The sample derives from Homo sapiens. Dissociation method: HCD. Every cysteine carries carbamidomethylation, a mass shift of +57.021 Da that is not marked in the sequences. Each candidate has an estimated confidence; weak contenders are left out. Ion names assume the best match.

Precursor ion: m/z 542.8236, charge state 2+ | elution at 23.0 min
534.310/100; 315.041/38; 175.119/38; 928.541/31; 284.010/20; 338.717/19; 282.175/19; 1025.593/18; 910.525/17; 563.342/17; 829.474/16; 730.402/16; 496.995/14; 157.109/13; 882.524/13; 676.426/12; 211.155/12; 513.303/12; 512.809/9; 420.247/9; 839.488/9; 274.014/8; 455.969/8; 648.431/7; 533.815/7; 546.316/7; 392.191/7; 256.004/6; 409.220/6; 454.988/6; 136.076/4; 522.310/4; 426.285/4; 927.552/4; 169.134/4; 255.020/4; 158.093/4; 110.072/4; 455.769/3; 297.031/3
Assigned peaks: 175.119 y1 +R, 409.220 y3 +YA, 522.310 y4 +L, 730.402 y6 +AH, 829.474 y7 +V, 928.541 y8 +V, 426.285 b4, 563.342 b5 +H, 282.175 b5^2+, 676.426 b6 +L, 338.717 b6^2+, 839.488 b7 +Y, 420.247 b7^2+, 910.525 b8 +A, 455.769 b8^2+, 157.109 y1-18, 158.093 y1-17, 392.191 y3-17, 546.316 b5-17, 648.431 a6, 533.815 prec-18^2+, 534.310 prec-17^2+, 110.072 immonium H, 136.076 immonium Y
Candidates, best first:
  RVVAHLYAR	0.99
Matched intensity: 68%
Protein: Tudor-interacting repair regulator protein (NUDT16L1, Q9BRJ7)
Location: 107-115
Measured neutral mass: 1083.633 Da
Stretches of unproven order: none